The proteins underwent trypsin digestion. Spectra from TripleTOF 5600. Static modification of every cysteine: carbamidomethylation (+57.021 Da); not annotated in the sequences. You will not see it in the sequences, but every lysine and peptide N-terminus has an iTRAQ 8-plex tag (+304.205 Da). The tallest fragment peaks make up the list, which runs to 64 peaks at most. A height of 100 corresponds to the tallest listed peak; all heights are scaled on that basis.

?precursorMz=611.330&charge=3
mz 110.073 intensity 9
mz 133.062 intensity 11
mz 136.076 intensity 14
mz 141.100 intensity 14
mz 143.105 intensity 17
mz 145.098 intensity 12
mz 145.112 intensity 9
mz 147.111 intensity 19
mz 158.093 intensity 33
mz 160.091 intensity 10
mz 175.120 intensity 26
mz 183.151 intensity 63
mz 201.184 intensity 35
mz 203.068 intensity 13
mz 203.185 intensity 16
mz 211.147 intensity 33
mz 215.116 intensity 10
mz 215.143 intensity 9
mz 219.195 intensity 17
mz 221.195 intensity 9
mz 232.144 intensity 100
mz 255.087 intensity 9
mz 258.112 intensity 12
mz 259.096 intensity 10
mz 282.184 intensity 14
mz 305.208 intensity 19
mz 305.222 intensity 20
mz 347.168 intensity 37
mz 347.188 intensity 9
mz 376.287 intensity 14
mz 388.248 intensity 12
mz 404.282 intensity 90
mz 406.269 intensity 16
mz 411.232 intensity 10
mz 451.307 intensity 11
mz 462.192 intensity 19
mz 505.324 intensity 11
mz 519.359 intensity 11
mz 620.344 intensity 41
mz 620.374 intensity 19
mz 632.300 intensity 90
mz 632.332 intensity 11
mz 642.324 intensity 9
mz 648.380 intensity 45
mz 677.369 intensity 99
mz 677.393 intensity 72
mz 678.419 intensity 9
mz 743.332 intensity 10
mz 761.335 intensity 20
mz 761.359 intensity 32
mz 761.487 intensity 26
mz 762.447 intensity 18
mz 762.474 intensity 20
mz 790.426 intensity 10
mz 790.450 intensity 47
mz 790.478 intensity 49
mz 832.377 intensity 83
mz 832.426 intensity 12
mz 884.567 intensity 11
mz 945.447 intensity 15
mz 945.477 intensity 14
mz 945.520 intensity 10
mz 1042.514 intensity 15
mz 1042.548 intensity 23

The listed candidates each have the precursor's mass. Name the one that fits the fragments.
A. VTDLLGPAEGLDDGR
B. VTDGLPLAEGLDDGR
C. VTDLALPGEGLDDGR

B = VTDGLPLAEGLDDGR.

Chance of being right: 99%
Identified fragments: y1 at 175.120, y2 at 232.144, y3 at 347.168, y4 at 462.192, y6 at 632.300, y7 at 761.335, y8 at 832.377, y9 at 945.477, y10 at 1042.514, b1 at 404.282, b2 at 505.324, b3 at 620.344, b4 at 677.369, b5 at 790.450, y1-NH3 at 158.093, y2-NH3 at 215.116, y7-H2O at 743.332, a1 at 376.287